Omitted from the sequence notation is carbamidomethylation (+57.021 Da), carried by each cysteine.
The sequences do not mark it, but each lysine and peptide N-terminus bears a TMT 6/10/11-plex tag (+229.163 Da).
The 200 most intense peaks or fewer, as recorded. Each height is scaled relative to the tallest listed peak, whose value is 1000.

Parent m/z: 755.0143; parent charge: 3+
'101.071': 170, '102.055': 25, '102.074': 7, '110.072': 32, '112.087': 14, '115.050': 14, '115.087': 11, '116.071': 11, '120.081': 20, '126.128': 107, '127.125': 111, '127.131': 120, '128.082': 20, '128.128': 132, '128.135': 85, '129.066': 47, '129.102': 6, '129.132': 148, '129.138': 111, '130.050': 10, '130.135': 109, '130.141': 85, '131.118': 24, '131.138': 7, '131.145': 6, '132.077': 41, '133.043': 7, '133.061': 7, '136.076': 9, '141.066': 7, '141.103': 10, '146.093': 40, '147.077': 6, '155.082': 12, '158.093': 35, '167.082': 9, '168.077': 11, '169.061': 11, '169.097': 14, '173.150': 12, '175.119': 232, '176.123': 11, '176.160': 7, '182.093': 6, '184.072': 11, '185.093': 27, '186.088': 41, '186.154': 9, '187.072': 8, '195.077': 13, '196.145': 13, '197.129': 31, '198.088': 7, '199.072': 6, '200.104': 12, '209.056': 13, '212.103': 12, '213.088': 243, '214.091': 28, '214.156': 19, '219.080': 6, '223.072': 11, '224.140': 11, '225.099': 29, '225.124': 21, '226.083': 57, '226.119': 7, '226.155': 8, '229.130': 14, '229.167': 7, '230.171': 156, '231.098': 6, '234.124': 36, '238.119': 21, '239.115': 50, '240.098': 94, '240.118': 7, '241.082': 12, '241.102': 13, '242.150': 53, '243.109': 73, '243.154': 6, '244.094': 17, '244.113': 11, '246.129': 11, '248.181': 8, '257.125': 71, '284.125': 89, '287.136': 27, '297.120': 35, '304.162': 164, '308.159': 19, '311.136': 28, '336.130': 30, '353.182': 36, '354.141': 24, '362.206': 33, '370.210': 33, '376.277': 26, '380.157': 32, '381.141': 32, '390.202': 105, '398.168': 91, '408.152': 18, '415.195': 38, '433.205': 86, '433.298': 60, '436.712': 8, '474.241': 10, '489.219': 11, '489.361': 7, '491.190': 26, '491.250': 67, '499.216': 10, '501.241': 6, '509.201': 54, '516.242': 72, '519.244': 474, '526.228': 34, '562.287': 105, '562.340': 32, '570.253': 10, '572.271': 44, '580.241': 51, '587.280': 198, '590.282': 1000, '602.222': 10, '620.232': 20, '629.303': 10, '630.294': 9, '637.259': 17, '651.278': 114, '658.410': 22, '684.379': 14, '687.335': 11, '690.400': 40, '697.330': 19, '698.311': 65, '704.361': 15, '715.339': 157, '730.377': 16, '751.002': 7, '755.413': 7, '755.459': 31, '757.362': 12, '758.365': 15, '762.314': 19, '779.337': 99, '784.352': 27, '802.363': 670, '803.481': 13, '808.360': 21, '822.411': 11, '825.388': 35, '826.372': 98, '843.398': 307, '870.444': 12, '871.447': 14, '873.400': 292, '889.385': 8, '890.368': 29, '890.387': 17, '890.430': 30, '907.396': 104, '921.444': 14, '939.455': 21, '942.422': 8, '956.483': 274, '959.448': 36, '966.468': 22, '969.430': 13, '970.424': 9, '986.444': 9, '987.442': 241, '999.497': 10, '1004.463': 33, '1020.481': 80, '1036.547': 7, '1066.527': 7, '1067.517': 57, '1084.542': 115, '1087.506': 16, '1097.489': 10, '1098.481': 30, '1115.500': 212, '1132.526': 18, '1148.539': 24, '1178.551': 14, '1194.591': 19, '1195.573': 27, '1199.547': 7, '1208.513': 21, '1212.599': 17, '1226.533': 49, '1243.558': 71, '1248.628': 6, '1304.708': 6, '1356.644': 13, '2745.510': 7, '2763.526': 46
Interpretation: CEAPDANQQLQQAM[+15.9949]EER
Probability correct: 0.99
Runners-up: nothing close
Elemental formula: C87[13C]4H148N27[15N]O35S2 | Precursor mass error: +0.1 ppm | Protein match: Golgin subfamily A member 2 (GOLGA2, Q08379) | Species: Homo sapiens | Stretches of unproven order: none
Ions assigned: b3 (590.282), b5 (802.363), b2 (519.244), y7-CH4SO (843.398), b6 (873.400), y8-CH4SO (956.483), int PD (213.088), b7 (987.442), y1 (175.119), b8 (1115.500), y5-CH4SO (587.280), Q immonium (101.071), y2 (304.162), y6-CH4SO (715.339), whole tag (230.171), reporter ion (129.132), reporter ion (128.128), reporter ion (127.131), y9-CH4SO (1084.542), y5 (651.278), reporter ion (129.138), reporter ion (127.125), reporter ion (130.135), reporter ion (126.128), b1 (390.202), a3 (562.287), y7 (907.396), y6 (779.337), int PDAN (398.168), int APD (284.125), y3 (433.205), reporter ion (128.135), reporter ion (130.141), y8 (1020.481), int NQ (243.109), y4-CH4SO (516.242), int QQ (257.125), b9 (1243.558), a2 (491.250), int QL (242.150), y4 (580.241), b9-NH3 (1226.533), b3-H2O (572.271), int AN (186.088), y3-H2O (415.195), a7 (959.448), y1-NH3 (158.093), int PDANQ (526.228), a1 (362.206), int QQL (370.210), b8-NH3 (1098.481), y7-NH3 (890.368), int PD isotope (214.091), y2-NH3 (287.136), int PD-CO (185.093), b5-H2O (784.352), E immonium (102.055), y9 (1148.539), int QL-CO (214.156), y6-NH3 (762.314), y10-CH4SO (1212.599), a8 (1087.506), R-NH3 immonium (112.087), int QQ-CO (229.130), int AP (169.097), b7-H2O (969.430), b10 (1356.644), int QA (200.104), y1 isotope (176.123), b4 (687.335), int NQ isotope (244.113), b8-H2O (1097.489), int AP-CO (141.103), y10-NH3++ (630.294), int DA (187.072), y7-H2O (889.385), C(cam) immonium (133.043), reporter ion (131.138), Q immonium isotope (102.074), reporter ion (131.145), int QL isotope (243.154), int AM[+15.9949] (219.080)

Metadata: The specimen is from Homo sapiens. Recorded for this sample: strain: iPSC line with NKX2-1 GFP and SFTPC tdTomato reporters; material: iPSC-derived alveolar epithelial type 2 cells; genotype: doxycycline-inducible KRAS G12D in AAVS1; extract: whole proteome; tmt mix: doxycycline vs vehicle. enzyme=trypsin. These spectra were measured on Q Exactive HF-X. Fragment m/z values are singly charged equivalents where a charge could be assigned, and as recorded otherwise.